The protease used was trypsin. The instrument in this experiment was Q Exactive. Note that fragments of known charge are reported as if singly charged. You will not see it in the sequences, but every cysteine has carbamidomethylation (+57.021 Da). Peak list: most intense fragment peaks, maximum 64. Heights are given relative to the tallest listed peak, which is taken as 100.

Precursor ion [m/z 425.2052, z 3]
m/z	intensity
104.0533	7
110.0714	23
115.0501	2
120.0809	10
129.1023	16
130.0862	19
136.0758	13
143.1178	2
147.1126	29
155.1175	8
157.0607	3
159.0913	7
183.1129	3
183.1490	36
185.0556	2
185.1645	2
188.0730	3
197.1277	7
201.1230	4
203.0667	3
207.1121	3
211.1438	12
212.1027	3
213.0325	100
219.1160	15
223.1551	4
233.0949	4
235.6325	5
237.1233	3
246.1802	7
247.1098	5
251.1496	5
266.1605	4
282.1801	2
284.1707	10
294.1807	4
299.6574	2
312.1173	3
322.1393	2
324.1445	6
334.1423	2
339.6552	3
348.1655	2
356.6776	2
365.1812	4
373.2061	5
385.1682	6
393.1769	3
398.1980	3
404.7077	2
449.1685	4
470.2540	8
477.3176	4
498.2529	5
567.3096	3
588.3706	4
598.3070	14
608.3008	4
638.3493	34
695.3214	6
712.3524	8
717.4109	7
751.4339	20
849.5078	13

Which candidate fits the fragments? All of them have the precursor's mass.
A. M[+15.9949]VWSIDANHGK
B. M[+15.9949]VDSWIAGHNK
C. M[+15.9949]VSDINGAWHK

Candidate C.

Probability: 99%
Fragment annotation:
104.0533	M immonium
110.0714	H immonium
129.1023	y1-H2O
130.0862	y1-NH3
147.1126	y1
159.0913	W immonium
183.1129	b2-CH4SO
219.1160	a2
247.1098	b2
266.1605	y2-H2O
284.1707	y2
299.6574	y5++
334.1423	b3
348.1655	y6-NH3++
356.6776	y6++
385.1682	b4-CH4SO
404.7077	y7-NH3++
449.1685	b4
470.2540	y3
498.2529	b5-CH4SO
598.3070	y5
695.3214	y6-NH3
712.3524	y6